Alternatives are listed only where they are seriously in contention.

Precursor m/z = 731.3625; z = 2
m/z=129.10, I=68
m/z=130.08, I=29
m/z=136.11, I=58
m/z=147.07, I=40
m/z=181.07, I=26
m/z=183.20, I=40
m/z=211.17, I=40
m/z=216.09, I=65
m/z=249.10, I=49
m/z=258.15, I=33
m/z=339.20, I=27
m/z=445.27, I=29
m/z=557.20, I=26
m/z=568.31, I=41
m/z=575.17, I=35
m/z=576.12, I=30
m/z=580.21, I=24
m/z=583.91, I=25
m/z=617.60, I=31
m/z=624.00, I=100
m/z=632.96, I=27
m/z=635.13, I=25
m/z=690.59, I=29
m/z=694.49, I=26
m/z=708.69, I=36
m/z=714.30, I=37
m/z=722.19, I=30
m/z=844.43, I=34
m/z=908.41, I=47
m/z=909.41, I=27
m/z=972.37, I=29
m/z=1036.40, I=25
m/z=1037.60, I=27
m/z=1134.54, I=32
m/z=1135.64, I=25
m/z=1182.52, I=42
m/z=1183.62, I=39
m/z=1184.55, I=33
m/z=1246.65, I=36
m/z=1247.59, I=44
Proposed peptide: SQPLQAM[+15.9949]NMGLQK
Confidence: 95%
Modified residues: oxidation on M7
Chemical formula: C60H104N18O20S2
Theoretical neutral mass: 1460.7116 Da
Precursor error: -0.8 ppm
Share of listed intensity explained: 37%
Bonds covered: 6 of 12
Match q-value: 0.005
Measured neutral mass: 1460.710 Da
Residues whose order the peaks leave open: S1-Q2, A6-M9, G10-Q12
Matched peaks:
129.10  y1-H2O
147.07  y1
216.09  b2
258.15  y2-NH3
445.27  y4
575.17  y10(2+)
624.00  y11(2+)
722.19  prec-H2O(2+)
908.41  y8
909.41  y8 iso1
1036.40  y9
1246.65  y11

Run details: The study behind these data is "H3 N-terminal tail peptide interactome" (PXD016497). The origin of the sample is Xenopus laevis. Enzyme used for proteolysis: trypsin. Measured on Orbitrap Fusion (HCD). MS2 resolution: low (0.5 m/z tolerance).